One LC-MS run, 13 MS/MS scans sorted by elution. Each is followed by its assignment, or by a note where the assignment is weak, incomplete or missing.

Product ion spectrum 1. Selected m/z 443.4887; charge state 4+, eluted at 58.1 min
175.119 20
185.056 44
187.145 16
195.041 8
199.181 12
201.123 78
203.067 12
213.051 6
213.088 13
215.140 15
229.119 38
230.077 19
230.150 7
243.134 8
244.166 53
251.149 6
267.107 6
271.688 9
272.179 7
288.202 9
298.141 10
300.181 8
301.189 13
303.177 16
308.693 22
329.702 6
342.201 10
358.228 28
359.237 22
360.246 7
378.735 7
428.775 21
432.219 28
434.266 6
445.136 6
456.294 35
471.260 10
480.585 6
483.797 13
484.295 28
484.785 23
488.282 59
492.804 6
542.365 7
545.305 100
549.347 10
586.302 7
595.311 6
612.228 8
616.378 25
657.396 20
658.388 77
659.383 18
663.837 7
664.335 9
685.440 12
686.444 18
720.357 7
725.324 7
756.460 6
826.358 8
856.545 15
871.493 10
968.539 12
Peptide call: IEGEM[+15.9949]KVPDVDIKGPK (0.90)
Source protein: AHNAK nucleoprotein (Ahnak, E9Q616)
Interpreted peaks: 244.166 y2; 657.396 y6; 215.140 a2; 301.189 y3; 968.539 y9; 871.493 y8; 271.688 y5²⁺; 243.134 b2; 378.735 y7²⁺; 542.365 y5; 756.460 y7

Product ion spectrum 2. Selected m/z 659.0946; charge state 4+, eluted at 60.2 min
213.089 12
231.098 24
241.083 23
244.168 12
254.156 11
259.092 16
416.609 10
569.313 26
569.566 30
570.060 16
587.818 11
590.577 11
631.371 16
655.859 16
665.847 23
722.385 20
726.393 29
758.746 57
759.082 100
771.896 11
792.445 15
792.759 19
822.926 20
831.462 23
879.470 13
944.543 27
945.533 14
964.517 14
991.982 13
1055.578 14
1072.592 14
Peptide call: EETPGQRPVVTETHQLAELNEKK (0.90)
Source protein: Serine/arginine repetitive matrix protein 2 (Srrm2, Q8BTI8)
Location: 109-131
Interpreted peaks: 759.082 y20³⁺ isotope; 758.746 y20³⁺; 569.566 y20⁴⁺ isotope; 726.393 y19³⁺; 944.543 y8; 569.313 y20⁴⁺; 231.098 a2; 831.462 y7; 241.083 b2-H2O; 631.371 y5; 259.092 b2; 655.859 y11²⁺; 1055.578 y9-NH3; 1072.592 y9

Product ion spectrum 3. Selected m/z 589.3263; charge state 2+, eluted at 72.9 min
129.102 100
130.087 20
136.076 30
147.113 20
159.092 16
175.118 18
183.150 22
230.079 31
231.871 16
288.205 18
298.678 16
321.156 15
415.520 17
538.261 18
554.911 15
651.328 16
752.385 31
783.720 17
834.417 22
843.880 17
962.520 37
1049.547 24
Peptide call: KSPLTLEDFK (0.99)
Source protein: Serine/threonine-protein kinase N1 (Pkn1, P70268)
Location: 611-620
Interpreted peaks: 129.102 y1-H2O; 962.520 y8; 752.385 y6; 1049.547 y9; 130.087 y1-NH3; 147.113 y1; 538.261 y4; 651.328 y5

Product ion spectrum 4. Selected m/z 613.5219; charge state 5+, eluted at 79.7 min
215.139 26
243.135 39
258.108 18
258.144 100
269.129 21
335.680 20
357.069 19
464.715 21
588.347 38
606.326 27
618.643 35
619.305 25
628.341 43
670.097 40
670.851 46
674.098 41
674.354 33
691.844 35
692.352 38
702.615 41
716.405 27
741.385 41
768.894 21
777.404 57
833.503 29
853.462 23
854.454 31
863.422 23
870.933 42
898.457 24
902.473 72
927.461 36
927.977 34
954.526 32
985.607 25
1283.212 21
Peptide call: SGLLAGDRLVEVNGENVEKETHQQVVSR (0.90)
Interpreted peaks: 258.144 b3; 777.404 y13²⁺; 670.851 y11²⁺; 588.347 y5; 927.461 y16²⁺; 618.643 y16³⁺; 954.526 y8; 716.405 y6; 606.326 y10²⁺; 898.457 y24³⁺; 853.462 y7; 768.894 y13-NH3²⁺

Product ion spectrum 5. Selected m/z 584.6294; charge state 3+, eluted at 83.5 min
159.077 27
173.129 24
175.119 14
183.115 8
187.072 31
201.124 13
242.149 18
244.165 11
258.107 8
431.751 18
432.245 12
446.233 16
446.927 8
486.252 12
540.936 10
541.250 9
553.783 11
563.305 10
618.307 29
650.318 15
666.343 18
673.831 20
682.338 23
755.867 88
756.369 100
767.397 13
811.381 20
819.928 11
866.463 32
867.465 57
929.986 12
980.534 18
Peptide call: LQFQEEDFIRPSSR (0.99)
Source protein: Protein-tyrosine kinase 2-beta (Ptk2b, E9Q2A6)
Location: 735-748
Interpreted peaks: 756.369 y12²⁺ isotope; 755.867 y12²⁺; 618.307 y10²⁺; 682.338 y11²⁺; 811.381 y13-NH3²⁺; 673.831 y11-NH3²⁺; 431.751 y7²⁺; 242.149 b2; 446.233 y4; 175.119 y1; 553.783 y9²⁺

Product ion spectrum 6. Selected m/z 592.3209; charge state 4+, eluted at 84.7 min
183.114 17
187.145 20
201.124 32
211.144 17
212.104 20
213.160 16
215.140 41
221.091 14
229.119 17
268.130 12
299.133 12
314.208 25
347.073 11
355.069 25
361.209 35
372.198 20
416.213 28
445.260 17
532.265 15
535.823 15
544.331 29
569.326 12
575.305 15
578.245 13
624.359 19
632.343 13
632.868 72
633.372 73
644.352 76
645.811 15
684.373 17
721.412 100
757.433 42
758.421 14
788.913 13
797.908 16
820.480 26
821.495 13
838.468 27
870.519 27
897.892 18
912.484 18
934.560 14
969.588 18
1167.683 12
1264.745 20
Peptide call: LDGYELPNSLPPHLVPPSHRK (0.90)
Source protein: EH domain-containing protein 4 (Ehd4, Q9EQP2)
Location: 515-535
Interpreted peaks: 721.412 y6; 633.372 y11²⁺ isotope; 632.868 y11²⁺; 361.209 y6²⁺; 201.124 a2; 838.468 y15²⁺; 820.480 y7; 1264.745 y11; 624.359 y5; 445.260 internal LPPH; 229.119 b2; 535.823 y9²⁺; 575.305 internal PPSHR; 578.245 b5; 1167.683 y10; 268.130 b3-H2O
Looks chimeric with: TLVLIGAQGVGR/2 at m/z 592.36, with 215.140 b2; 314.208 b3; 644.352 y7; 757.433 y8; 870.519 y9; 969.588 y10

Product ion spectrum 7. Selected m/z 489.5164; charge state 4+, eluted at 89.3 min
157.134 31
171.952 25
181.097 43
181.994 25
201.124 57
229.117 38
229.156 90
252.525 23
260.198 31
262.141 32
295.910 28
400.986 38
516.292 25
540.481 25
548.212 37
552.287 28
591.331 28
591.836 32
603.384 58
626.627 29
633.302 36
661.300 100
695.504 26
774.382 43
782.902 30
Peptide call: M[+15.9949]ERDILVEVNHPFIVK (0.90)
Interpreted peaks: 661.300 b5; 229.156 y2-NH3; 603.384 y5; 774.382 b6; 548.212 b4; 633.302 a5; 591.836 y10²⁺ isotope; 591.331 y10²⁺

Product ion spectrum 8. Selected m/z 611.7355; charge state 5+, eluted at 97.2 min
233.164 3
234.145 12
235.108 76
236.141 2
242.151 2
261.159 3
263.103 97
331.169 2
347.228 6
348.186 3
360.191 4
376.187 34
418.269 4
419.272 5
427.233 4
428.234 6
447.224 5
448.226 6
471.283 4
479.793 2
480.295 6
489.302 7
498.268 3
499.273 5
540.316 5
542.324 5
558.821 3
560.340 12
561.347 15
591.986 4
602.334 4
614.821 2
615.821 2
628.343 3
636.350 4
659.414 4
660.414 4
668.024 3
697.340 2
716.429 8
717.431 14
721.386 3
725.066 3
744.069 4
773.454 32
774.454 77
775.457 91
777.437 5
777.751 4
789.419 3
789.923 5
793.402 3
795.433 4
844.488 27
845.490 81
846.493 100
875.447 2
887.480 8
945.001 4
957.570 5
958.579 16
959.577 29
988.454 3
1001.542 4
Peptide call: LLEAQVATGGIIDPVHSHRLPVDVAYQR (0.60)
Interpreted peaks: 376.187 y6²⁺; 887.480 y15²⁺; 789.923 y13²⁺ isotope; 591.986 y15³⁺; 1001.542 y17²⁺; 636.350 y5; 945.001 y16²⁺; 789.419 y13²⁺; 668.024 y17³⁺
Looks chimeric with: DFLAGGVAAAISK/2 at m/z 610.34, with 234.145 y2; 263.103 b2; 347.228 y3; 418.269 y4; 447.224 b4; 489.302 y5; 560.340 y6; 659.414 y7; 716.429 y8; 773.454 y9; 844.488 y10; 957.570 y11

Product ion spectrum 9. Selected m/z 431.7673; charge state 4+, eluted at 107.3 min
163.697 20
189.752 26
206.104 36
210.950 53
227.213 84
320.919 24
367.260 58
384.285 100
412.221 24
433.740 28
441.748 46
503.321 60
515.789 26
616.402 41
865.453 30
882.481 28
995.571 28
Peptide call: KLHFQVELLLDKLK (0.90)
Source protein: Integrin alpha-V (Itgav, P43406)
Location: 520-533
Interpreted peaks: 503.321 y4; 441.748 b7²⁺; 616.402 y5; 865.453 b7-NH3; 995.571 b8; 882.481 b7

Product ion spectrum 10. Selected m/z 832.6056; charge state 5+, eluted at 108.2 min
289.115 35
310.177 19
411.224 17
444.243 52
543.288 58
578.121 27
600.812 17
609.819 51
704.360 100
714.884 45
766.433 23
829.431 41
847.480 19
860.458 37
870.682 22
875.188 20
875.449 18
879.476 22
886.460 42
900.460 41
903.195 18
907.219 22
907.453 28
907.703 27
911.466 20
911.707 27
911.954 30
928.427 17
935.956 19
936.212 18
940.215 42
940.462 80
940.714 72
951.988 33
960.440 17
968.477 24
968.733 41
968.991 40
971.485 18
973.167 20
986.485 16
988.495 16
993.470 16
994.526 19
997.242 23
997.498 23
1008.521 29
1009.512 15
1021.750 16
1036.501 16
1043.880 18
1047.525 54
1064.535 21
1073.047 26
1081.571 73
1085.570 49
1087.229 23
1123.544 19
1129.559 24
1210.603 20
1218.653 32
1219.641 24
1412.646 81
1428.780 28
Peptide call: SSNLDEQQELVERDDEKQLMDVEPIHSDILLETYK (0.90)
Interpreted peaks: 1081.571 y9; 609.819 y10²⁺; 714.884 y12²⁺; 886.460 y15²⁺; 289.115 b3; 951.988 y16²⁺; 1218.653 y10; 1008.521 y17²⁺; 1428.780 y12; 766.433 y6; 1064.535 y9-NH3; 994.526 y8; 310.177 y2; 411.224 y3; 600.812 y10-H2O²⁺

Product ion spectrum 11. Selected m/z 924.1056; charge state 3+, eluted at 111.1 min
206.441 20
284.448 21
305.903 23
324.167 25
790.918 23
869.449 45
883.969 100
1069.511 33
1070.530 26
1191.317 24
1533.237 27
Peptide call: VSDDTVMHLATAEALM[+15.9949]EAGQSPDLPR (0.35) or VSDDTVM[+15.9949]HLATAEALMEAGQSPDLPR (0.25)
The doubt is over which residue is modified.
Interpreted peaks for the first candidate: 869.449 y8; 1069.511 b10

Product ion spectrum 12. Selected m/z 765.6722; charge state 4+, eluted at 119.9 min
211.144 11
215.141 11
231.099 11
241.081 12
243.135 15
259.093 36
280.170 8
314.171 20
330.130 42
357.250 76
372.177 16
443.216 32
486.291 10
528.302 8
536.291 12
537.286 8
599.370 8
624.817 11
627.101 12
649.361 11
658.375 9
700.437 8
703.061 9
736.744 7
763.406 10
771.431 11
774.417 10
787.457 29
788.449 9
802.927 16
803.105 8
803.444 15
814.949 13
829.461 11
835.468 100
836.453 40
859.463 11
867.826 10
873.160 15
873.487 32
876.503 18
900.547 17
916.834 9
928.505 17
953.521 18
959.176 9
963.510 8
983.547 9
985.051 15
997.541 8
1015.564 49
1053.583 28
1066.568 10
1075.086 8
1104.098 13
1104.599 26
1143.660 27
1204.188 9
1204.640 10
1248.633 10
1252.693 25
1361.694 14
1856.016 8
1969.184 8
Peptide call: LAEELPSLTHLNLSGNNLKDISTLEPLK (0.99)
Source protein: Acidic leucine-rich nuclear phosphoprotein 32 family member B (Anp32b, Q9EST5)
Location: 83-110
Interpreted peaks: 835.468 y23³⁺; 357.250 y3; 1015.564 y9; 330.130 internal AEE; 836.453 b16-H2O²⁺; 259.093 internal EE; 443.216 b4; 787.457 y7; 1053.583 y19²⁺; 1143.660 y10; 1104.599 y20²⁺ isotope; 1252.693 y23²⁺; 314.171 b3; 900.547 y8; 928.505 y17²⁺; 372.177 internal EEL; 243.135 internal EL; 803.444 y22³⁺ isotope; 985.051 y18²⁺; 873.160 y24³⁺; 1104.098 y20²⁺; 814.949 y15²⁺; 241.081 internal EE-H2O; 771.431 y14²⁺; 231.099 internal EE-CO; 215.141 internal LT; 211.144 internal LP; 486.291 y4; 1204.640 b11; 959.176 y26³⁺; 700.437 y6; 803.105 y22³⁺; 1856.016 y17; 599.370 y5; 537.286 b10-H2O²⁺; 997.541 y9-H2O

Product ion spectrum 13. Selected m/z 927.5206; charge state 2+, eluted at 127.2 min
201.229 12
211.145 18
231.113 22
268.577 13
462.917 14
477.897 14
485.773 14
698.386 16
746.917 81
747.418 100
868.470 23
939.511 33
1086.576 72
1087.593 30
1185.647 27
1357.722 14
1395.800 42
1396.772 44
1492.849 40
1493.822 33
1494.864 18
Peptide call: FTLPPLVFAAYQLAFR (0.90)
Source protein: Vacuolar protein sorting-associated protein 35 (Vps35, Q9EQH3)
Location: 527-542
Interpreted peaks: 747.418 y13²⁺ isotope; 746.917 y13²⁺; 1086.576 y9; 1395.800 y12; 1492.849 y13; 939.511 y8; 1185.647 y10; 868.470 y7; 231.113 b2-H2O; 211.145 internal LP; 698.386 y12²⁺

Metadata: The specimen is from Mus musculus. Enzyme: trypsin. Measured on Orbitrap Exploris 480 (HCD).